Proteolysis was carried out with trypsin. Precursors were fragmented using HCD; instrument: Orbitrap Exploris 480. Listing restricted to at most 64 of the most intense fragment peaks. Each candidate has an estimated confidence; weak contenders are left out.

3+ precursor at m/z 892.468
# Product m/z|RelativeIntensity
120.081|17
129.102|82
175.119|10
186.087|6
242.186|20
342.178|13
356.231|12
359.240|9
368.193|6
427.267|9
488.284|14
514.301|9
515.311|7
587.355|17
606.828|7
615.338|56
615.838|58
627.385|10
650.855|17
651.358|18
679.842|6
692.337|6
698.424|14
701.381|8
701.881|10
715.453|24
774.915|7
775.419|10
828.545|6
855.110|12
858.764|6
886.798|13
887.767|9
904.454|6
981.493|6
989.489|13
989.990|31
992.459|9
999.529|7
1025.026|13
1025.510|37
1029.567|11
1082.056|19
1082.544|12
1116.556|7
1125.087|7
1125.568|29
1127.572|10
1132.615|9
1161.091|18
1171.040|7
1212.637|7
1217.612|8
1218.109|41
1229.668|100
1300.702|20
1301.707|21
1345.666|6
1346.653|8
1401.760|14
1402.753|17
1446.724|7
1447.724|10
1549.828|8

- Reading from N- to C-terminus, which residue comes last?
  R (arginine).

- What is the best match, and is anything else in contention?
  {"LKNASLAGNEEFTAPCSNIKVEIAR": 0.99}

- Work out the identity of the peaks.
  120.081 immonium F
175.119 y1
186.087 int. NA
242.186 b2
356.231 b3
359.240 y3
427.267 b4
488.284 y4
514.301 b5
515.311 y9(2+)
587.355 y5
606.828 y11-NH3(2+)
615.338 y11(2+)
615.838 y11(2+) 13C
627.385 b6
650.855 y12(2+)
651.358 y12(2+) 13C
679.842 b13-NH3(2+)
698.424 b7
701.381 y13(2+)
701.881 y13(2+) 13C
715.453 y6
774.915 y14(2+)
775.419 y14(2+) 13C
828.545 y7
886.798 parent-NH3(3+)
981.493 b10-NH3
989.489 y18(2+)
1025.026 y19(2+)
1116.556 y21-NH3(2+)
1127.572 b11
1132.615 y10
1212.637 y11-NH3
1217.612 y23(2+)
1229.668 y11
1300.702 y12
1301.707 y12 13C
1401.760 y13
1402.753 y13 13C
1446.724 b14
1447.724 b14 13C